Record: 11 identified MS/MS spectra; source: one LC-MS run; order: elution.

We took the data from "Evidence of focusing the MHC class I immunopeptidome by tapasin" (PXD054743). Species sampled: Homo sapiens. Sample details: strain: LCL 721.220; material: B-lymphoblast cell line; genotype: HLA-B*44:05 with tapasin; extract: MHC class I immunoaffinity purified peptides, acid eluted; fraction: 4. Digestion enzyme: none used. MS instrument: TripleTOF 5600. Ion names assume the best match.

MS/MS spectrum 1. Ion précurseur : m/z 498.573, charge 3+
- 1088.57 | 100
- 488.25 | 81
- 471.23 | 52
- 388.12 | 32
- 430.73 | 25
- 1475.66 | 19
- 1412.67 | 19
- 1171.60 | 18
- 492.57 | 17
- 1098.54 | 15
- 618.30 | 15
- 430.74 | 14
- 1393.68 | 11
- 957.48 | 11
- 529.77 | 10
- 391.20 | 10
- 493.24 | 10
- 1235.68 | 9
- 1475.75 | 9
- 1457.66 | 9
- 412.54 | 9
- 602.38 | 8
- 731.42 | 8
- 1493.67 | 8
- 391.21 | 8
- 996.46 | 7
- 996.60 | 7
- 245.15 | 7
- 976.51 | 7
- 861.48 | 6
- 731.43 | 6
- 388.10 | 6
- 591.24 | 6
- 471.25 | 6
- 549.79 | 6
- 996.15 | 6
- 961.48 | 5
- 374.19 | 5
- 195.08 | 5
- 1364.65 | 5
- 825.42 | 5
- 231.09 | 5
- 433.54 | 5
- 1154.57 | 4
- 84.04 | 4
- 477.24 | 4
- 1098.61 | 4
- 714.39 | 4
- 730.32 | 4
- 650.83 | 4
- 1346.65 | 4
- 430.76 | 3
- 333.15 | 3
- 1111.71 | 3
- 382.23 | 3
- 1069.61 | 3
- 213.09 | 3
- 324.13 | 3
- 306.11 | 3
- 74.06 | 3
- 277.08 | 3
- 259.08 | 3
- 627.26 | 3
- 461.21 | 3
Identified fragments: {"y5+": 602.38, "y6+ +E": 731.42, "y7++ +E": 430.73, "y8++ +D": 488.25, "y9+ +L": 1088.57, "y10++ +M[Oxidation]": 618.30, "y10+++": 412.54, "y11+ +E": 1364.65, "y6-NH3+": 714.39, "y8-H2O+": 957.48, "y10-CH4SO+": 1171.60, "y11-H2O+": 1346.65, "b3-H2O+": 388.12, "a2+": 231.09, "parent-H2O+++": 492.57, "imm(E-H2O)": 84.04}
What it could be:
  EEM[Oxidation]LDEEGRTRL, 0.99
PTMs: oxidation on M3
Calculated mass: 1492.6828 Da
Intensity explained: 49%
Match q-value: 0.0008
Species: Homo sapiens

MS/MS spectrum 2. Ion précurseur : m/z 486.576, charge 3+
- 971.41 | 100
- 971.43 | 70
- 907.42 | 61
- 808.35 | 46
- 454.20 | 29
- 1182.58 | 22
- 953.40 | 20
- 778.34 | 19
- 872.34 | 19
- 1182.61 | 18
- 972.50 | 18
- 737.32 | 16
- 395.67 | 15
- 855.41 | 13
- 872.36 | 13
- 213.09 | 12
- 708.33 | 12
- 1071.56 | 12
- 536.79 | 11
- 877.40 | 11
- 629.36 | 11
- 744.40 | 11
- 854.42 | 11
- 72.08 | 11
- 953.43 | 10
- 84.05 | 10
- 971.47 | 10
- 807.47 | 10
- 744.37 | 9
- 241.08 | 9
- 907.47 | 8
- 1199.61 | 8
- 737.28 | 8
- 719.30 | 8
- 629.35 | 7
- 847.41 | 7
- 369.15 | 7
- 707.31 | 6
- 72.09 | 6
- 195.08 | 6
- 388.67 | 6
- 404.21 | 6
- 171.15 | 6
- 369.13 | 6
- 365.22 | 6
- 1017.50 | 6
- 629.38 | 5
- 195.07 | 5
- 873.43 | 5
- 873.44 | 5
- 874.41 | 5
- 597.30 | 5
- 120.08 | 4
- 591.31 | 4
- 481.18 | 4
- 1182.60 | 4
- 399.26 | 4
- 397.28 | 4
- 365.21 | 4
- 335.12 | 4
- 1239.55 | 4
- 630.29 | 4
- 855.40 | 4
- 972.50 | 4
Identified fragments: {"y5+": 629.35, "y6+ +D": 744.37, "y7+ +E": 873.43, "y8+ +V": 972.50, "y9+ +V": 1071.56, "y10+ +Q": 1199.61, "y7-H2O+": 855.41, "y10-NH3+": 1182.58, "y10-H2O++": 591.31, "b2-H2O+": 241.08, "imm(V)": 72.08, "imm(F)": 120.08}
What it could be:
  EEQVVEDHRAVF, 0.90
PTMs: none
Calculated mass: 1456.6947 Da
Intensity explained: 13%
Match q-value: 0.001
Species: Homo sapiens

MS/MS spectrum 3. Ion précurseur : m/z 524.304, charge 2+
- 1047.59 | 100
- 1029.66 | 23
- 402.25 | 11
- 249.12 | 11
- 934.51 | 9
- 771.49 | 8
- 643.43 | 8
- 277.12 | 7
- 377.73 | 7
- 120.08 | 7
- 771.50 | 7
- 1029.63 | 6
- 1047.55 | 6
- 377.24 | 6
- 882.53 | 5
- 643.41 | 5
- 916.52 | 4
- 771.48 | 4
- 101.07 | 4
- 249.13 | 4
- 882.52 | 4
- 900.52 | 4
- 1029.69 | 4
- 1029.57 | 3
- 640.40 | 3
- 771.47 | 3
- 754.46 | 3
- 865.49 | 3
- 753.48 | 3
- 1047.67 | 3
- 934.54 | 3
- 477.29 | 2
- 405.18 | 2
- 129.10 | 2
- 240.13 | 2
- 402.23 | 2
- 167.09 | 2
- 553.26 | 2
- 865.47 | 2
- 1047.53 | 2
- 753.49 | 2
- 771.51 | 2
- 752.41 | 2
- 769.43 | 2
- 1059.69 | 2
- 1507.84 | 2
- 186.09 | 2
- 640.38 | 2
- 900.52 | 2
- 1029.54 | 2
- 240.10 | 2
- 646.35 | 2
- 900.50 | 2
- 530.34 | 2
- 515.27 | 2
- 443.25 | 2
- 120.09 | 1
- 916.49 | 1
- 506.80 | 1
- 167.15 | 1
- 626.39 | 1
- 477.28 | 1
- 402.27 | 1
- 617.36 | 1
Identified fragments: {"y3+ +NRL": 402.25, "y5+ +KI": 643.43, "y6+ +Q": 771.49, "y7+ +E": 900.52, "b2+ +FE": 277.12, "b3+ +Q": 405.18, "b5+ +KI": 646.35, "b7+ +NR": 916.49, "y5-NH3+": 626.39, "y6-NH3+": 754.46, "y6-NH3++": 377.73, "y7-H2O+": 882.52, "b4-H2O+": 515.27, "a2+": 249.12, "parent+": 1047.59, "imm(Q)": 101.07, "imm(F)": 120.08}
What it could be:
  FEQKINRL, 0.99
PTMs: none
Calculated mass: 1046.5873 Da
Intensity explained: 54%
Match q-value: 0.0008
Species: Homo sapiens

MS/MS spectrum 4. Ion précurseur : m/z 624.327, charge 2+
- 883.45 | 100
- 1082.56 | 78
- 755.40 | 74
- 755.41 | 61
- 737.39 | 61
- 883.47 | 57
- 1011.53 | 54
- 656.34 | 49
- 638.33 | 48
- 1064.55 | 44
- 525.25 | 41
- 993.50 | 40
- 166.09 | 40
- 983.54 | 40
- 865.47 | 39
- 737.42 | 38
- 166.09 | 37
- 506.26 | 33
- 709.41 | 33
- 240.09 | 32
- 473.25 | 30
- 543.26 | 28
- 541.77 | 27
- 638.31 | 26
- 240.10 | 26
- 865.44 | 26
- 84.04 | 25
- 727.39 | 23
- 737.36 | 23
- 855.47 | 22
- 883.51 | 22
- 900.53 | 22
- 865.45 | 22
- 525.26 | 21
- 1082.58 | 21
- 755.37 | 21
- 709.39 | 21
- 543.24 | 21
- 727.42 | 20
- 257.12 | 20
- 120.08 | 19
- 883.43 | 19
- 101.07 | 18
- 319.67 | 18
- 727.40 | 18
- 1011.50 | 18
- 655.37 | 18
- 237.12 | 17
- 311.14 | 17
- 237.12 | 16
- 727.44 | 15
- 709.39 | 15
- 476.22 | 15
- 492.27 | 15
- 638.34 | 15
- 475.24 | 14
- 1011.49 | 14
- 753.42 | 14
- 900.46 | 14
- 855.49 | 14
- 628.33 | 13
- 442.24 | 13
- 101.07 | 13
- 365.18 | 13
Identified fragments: {"y1+ +F": 166.09, "y2+ +A": 237.12, "y3+ +Q": 365.18, "b4+": 543.26, "b5+ +L": 656.34, "b6+ +V": 755.40, "b7+ +Q": 883.47, "b7++": 442.24, "b8+ +Q": 1011.53, "b8++": 506.26, "b9+ +A": 1082.56, "b9++": 541.77, "b4-H2O+": 525.25, "b5-H2O+": 638.33, "b5-H2O++": 319.67, "b6-H2O+": 737.39, "b7-H2O+": 865.45, "b8-H2O+": 993.50, "b9-H2O+": 1064.55, "a7+": 855.47, "int. QQ": 257.12, "imm(E-H2O)": 84.04, "imm(Q)": 101.07, "imm(F)": 120.08}
What it could be:
  EEQRLVQQAF, 0.99
PTMs: none
Calculated mass: 1246.6306 Da
Intensity explained: 47%
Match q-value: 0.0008
Species: Homo sapiens

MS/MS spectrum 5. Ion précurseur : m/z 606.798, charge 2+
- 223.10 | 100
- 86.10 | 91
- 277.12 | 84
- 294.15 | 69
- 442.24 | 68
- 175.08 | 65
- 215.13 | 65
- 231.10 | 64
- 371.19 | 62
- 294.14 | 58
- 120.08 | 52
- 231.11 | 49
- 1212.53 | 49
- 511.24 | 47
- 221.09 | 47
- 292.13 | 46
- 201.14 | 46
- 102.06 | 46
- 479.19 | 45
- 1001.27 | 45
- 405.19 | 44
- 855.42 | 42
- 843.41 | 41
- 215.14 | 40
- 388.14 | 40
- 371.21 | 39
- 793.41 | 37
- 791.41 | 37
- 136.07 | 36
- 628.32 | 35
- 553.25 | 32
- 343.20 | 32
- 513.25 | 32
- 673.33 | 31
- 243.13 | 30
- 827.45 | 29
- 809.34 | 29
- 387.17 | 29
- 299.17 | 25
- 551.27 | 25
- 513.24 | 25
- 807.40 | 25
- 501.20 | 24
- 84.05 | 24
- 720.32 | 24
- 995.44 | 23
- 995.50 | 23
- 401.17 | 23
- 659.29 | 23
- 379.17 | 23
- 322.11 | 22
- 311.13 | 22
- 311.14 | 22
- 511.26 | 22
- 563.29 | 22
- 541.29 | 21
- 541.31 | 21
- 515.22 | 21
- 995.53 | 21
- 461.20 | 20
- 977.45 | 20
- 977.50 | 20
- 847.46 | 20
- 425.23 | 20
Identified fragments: {"y2+ +QF": 294.14, "b2+ +LE": 243.13, "b3+ +Q": 371.19, "b4+ +A": 442.24, "b5+ +V": 541.31, "b6+ +S": 628.32, "b7+ +Y": 791.41, "y2-NH3+": 277.12, "a2+": 215.14, "a3+": 343.20, "imm(L/I)": 86.10, "imm(E)": 102.06, "imm(F)": 120.08, "imm(Y)": 136.07}
What it could be:
  LEQAVSYQQF, 0.99
PTMs: none
Calculated mass: 1211.5823 Da
Intensity explained: 29%
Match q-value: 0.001
Species: Homo sapiens

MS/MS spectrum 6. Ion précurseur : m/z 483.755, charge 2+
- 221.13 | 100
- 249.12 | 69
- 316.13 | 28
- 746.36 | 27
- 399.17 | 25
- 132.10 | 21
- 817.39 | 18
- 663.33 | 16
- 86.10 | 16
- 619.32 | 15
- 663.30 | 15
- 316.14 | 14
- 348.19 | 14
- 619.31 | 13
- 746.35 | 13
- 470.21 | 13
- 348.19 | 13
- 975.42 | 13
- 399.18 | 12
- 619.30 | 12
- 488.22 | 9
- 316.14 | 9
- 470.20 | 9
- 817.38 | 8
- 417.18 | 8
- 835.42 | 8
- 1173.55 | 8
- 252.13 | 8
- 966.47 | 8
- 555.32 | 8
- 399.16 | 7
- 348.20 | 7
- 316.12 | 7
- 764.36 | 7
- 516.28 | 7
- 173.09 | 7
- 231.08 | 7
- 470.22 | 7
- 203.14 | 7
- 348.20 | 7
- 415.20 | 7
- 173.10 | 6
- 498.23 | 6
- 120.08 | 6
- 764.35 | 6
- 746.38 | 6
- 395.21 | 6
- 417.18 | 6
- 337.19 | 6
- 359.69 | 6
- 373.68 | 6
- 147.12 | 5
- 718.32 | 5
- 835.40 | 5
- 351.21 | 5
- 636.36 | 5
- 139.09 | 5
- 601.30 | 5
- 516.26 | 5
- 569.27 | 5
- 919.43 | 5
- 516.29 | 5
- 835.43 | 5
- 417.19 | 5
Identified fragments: {"y1+ +I": 132.10, "y2+ +A": 203.14, "y6+": 619.31, "b2+ +TF": 249.12, "b3+ +V": 348.19, "b5+ +PA": 516.28, "b6+ +M[Oxidation]": 663.33, "b7+ +T": 764.36, "b8+ +A": 835.40, "y6-CH4SO+": 555.32, "y6-H2O+": 601.30, "b7-H2O+": 746.35, "b8-H2O+": 817.39, "a2+": 221.13, "int. PAM[Oxidation]": 316.13, "int. PAM[Oxidation]T": 417.18, "int. PAM[Oxidation]TA": 488.22, "imm(L/I)": 86.10, "imm(F)": 120.08}
What it could be:
  TFVPAM[Oxidation]TAI, 0.99
PTMs: oxidation on M6
Calculated mass: 965.4892 Da
Intensity explained: 49%
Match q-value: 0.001
Species: Homo sapiens

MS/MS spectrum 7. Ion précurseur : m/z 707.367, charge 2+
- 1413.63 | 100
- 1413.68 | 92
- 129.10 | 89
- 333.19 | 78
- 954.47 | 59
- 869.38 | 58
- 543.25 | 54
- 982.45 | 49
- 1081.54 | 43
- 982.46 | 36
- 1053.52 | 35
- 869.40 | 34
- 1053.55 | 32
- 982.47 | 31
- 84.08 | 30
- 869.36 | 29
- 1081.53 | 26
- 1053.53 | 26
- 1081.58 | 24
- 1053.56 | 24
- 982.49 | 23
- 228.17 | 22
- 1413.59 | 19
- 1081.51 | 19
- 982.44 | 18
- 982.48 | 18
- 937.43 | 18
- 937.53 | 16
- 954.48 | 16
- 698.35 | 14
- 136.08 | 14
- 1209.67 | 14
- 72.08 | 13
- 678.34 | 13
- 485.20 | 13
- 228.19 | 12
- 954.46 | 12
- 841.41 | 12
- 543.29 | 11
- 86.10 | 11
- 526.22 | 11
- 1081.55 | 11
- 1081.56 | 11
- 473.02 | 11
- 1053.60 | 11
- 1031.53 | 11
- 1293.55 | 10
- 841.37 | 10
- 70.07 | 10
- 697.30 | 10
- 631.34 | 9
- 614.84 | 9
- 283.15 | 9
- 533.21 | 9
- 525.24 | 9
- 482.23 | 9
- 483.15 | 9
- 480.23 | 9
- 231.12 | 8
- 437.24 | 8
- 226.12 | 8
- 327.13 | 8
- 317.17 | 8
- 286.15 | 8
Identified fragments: {"y2+ +KW": 333.19, "b2+ +RE": 286.15, "b4+ +QE": 543.25, "b6+ +YY": 869.38, "b7+ +L": 982.47, "b8+ +V": 1081.53, "y7-H2O+": 982.49, "b4-H2O+": 525.24, "b4-NH3+": 526.22, "a7+": 954.47, "a8+": 1053.53, "parent-H2O++": 698.35, "imm(V)": 72.08, "imm(K-NH3)": 84.08, "imm(L/I)": 86.10}
What it could be:
  REQEYYLVKW, 0.99
PTMs: none
Calculated mass: 1412.7089 Da
Intensity explained: 30%
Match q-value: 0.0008
Species: Homo sapiens

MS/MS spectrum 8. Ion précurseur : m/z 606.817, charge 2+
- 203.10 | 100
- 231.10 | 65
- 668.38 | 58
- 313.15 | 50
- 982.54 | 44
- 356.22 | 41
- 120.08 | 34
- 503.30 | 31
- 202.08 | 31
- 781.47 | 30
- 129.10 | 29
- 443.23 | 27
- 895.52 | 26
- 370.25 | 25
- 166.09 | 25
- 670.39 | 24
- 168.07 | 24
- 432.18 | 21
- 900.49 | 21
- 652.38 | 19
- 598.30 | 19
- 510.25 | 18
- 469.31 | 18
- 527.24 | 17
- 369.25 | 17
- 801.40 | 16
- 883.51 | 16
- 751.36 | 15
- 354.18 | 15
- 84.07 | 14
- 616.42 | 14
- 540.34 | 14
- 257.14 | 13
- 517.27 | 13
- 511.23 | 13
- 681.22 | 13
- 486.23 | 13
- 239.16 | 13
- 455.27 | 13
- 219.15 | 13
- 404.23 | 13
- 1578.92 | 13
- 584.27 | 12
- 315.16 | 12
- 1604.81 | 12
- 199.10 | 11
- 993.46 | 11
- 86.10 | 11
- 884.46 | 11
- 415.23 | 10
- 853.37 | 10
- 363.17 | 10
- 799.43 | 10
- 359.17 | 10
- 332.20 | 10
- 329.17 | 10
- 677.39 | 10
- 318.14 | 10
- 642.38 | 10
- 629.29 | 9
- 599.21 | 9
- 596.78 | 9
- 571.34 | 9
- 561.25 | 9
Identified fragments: {"y1+ +F": 166.09, "y2+ +F": 313.15, "y6+": 668.38, "y7+ +L": 781.47, "y9+ +SN": 982.54, "b2+ +TE": 231.10, "b4+ +SN": 432.18, "b8+": 801.40, "b9+ +V": 900.49, "b5-H2O+": 527.24, "b6-H2O+": 584.27, "a2+": 203.10, "parent-NH3++": 598.30, "int. SN": 202.08, "imm(L/I)": 86.10, "imm(F)": 120.08}
What it could be:
  TESNLGAKVFF, 0.99
PTMs: none
Calculated mass: 1211.6186 Da
Intensity explained: 43%
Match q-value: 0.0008
Species: Homo sapiens

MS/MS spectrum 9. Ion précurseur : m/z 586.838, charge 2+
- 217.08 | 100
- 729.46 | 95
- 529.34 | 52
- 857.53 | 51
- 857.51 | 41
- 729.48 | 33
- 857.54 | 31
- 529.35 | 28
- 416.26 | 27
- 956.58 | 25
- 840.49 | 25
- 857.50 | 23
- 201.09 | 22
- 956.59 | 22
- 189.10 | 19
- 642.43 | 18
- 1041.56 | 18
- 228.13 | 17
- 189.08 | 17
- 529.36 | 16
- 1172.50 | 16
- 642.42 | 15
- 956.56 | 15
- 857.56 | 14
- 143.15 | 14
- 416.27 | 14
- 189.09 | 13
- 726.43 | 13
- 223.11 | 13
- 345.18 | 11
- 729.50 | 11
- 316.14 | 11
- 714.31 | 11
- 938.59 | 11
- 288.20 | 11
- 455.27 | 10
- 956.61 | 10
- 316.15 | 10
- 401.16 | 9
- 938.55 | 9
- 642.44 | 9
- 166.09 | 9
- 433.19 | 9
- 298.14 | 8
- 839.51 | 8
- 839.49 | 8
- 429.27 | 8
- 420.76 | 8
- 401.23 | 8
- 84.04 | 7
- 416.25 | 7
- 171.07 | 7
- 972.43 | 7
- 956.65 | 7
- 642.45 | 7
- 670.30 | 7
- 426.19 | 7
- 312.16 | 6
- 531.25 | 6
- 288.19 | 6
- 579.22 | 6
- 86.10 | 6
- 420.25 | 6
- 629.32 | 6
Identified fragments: {"y2+ +RL": 288.20, "y3+ +Q": 416.26, "y4+ +L": 529.34, "y5+ +L": 642.43, "y6+ +S": 729.46, "y7+ +Q": 857.53, "y7++": 429.27, "y8+ +V": 956.59, "b2+ +SE": 217.08, "b3+ +V": 316.15, "b5+ +QS": 531.25, "b9+": 1041.56, "y7-H2O+": 839.51, "y7-NH3+": 840.49, "y7-H2O++": 420.25, "y8-H2O+": 938.59, "b3-H2O+": 298.14, "b4-H2O+": 426.19, "a2+": 189.09, "int. VQ": 228.13, "imm(E-H2O)": 84.04, "imm(L/I)": 86.10}
What it could be:
  SEVQSLLQRL, 0.99
PTMs: none
Calculated mass: 1171.6561 Da
Intensity explained: 48%
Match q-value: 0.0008
Species: Homo sapiens

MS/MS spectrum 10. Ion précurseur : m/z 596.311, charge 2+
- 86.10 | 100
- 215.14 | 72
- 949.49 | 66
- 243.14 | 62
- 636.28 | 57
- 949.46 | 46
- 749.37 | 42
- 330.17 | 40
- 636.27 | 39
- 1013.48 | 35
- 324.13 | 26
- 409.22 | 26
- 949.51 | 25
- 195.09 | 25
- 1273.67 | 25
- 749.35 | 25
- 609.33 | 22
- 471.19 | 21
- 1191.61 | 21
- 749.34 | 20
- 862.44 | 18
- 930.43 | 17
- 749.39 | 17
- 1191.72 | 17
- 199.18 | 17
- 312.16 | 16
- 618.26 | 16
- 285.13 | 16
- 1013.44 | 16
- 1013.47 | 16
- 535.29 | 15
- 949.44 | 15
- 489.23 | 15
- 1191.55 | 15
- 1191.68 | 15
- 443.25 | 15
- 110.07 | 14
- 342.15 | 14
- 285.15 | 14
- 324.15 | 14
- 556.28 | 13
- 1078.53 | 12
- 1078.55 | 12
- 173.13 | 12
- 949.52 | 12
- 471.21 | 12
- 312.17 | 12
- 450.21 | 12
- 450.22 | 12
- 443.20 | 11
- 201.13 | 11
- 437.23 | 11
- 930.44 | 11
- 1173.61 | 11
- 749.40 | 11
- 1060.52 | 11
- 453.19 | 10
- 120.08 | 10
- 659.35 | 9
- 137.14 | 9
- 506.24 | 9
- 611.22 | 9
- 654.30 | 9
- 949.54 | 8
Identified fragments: {"y3+ +HFF": 450.22, "y5+ +EG": 636.28, "y6+ +I": 749.37, "y7+ +L": 862.44, "y8+ +S": 949.49, "y9+ +E": 1078.53, "b2+ +IE": 243.14, "b3+ +S": 330.17, "b4+ +L": 443.25, "y4-H2O+": 489.23, "y5-H2O+": 618.26, "y9-H2O+": 1060.52, "b3-H2O+": 312.16, "a2+": 215.14, "parent+": 1191.61, "imm(L/I)": 86.10, "imm(H)": 110.07, "imm(F)": 120.08}
What it could be:
  IESLIEGHFF, 0.99
PTMs: none
Calculated mass: 1190.5972 Da
Intensity explained: 44%
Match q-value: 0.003
Species: Homo sapiens

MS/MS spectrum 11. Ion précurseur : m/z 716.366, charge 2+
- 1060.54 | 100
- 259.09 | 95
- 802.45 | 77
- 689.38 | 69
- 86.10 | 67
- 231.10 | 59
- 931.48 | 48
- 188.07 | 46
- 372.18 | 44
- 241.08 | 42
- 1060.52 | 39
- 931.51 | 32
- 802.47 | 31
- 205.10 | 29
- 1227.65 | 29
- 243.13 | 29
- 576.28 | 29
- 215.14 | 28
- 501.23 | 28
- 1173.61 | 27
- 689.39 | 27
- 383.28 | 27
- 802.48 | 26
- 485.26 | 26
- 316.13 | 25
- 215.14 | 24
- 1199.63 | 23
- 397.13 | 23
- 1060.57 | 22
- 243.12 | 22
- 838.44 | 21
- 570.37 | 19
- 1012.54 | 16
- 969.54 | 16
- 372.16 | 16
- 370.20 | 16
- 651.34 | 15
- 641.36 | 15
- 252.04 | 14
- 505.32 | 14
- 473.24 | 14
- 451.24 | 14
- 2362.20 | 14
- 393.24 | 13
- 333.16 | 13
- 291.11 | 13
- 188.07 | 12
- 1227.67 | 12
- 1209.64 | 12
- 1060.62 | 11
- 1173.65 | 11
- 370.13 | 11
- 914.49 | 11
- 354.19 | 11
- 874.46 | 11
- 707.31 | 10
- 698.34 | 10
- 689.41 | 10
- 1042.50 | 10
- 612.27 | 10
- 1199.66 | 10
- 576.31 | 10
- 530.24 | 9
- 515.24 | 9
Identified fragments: {"y1+ +W": 205.10, "y2+ +Q": 333.16, "y4+ +RS": 576.28, "y5+ +L": 689.38, "y6+ +L": 802.45, "y7+ +E": 931.51, "y8+ +E": 1060.54, "y9+ +I": 1173.61, "b2+ +EE": 259.09, "b3+ +I": 372.18, "b4+ +E": 501.23, "b8+": 1012.54, "y2-NH3+": 316.13, "y7-NH3+": 914.49, "b2-H2O+": 241.08, "a2+": 231.10, "int. EI-CO": 215.14, "int. EI": 243.13, "int. LLR": 383.28, "int. IEEL": 485.26, "imm(L/I)": 86.10}
What it could be:
  EEIEELLRSQW, 0.99
PTMs: none
Calculated mass: 1430.7042 Da
Intensity explained: 54%
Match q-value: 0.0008
Species: Homo sapiens